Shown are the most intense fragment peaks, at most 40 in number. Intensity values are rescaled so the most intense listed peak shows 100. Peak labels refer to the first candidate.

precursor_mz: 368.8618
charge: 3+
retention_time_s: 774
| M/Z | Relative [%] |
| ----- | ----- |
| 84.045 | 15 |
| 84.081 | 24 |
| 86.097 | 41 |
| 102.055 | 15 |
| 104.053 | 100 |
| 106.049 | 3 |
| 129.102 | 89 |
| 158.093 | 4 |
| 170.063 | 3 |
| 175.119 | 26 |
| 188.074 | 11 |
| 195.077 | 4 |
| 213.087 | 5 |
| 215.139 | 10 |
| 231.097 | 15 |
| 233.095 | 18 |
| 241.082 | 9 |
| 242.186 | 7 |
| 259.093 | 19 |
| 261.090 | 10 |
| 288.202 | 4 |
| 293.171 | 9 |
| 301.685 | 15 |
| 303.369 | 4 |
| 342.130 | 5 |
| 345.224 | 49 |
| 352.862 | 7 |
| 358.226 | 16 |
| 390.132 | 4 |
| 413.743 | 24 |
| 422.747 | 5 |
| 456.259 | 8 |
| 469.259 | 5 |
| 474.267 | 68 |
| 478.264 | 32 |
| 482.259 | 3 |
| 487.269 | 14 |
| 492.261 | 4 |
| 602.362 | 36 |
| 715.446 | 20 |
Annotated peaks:
- y1, 175.12
- y2, 288.20
- y3, 345.22
- y4, 474.27
- y5, 602.36
- y5(2+), 301.69
- y6, 715.45
- y6(2+), 358.23
- y7(2+), 422.75
- y8(2+), 487.27
- b2, 261.09
- b3, 390.13
- y1-NH3, 158.09
- y4-H2O, 456.26
- y5-NH3(2+), 293.17
- y7-H2O(2+), 413.74
- y8-H2O(2+), 478.26
- a2, 233.10
- internal EE-CO, 231.10
- internal EE-H2O, 241.08
- internal LK, 242.19
- internal EE, 259.09
- immonium E-H2O, 84.05
- immonium K-NH3, 84.08
- immonium L/I, 86.10
- immonium E, 102.06
- immonium M, 104.05
Sequence: MEELKEGLR
Probability: 99%
Other candidates: none
Modifications: none; Molecular formula: C46H81N13O16S; Theoretical neutral mass: 1103.5645 Da; Matched intensity: 80%; Backbone bonds with an ion: 8 of 8; Observed mass: 1103.564 Da; Residues whose order the peaks leave open: none

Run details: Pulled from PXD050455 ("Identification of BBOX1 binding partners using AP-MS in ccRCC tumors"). The sample material stems from Homo sapiens. Conditions of this sample: material: cell-derived xenograft tumor; extract: HA-agarose immunoprecipitate, tryptic digest. Protein digestion was performed with trypsin. Acquisition: HCD on Q Exactive HF.